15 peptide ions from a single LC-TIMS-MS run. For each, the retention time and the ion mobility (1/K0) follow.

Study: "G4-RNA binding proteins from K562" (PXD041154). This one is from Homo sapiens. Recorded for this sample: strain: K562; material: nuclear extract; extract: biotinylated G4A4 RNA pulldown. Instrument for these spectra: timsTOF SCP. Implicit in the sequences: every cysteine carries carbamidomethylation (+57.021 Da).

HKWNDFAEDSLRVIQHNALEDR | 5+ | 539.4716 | 31.0 min | 0.816
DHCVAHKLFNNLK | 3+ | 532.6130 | 16.6 min | 0.830
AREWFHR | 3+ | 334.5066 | 13.7 min | 0.662
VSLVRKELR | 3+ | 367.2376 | 11.6 min | 0.690
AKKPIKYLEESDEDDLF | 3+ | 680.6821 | 25.1 min | 0.855
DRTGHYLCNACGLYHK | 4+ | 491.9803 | 16.1 min | 0.797
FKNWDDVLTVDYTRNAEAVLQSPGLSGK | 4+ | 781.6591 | 37.8 min | 1.003
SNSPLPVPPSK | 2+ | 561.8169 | 17.2 min | 0.842
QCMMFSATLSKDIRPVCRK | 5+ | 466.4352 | 23.1 min | 0.749
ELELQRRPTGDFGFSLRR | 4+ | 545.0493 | 24.2 min | 0.852
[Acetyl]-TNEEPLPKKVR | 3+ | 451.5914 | 12.9 min | 0.730
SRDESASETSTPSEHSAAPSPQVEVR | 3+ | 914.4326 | 13.5 min | 0.945
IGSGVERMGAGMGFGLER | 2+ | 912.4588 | 27.1 min | 1.106
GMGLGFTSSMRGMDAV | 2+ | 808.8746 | 33.4 min | 1.052
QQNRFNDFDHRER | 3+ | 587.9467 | 11.4 min | 0.809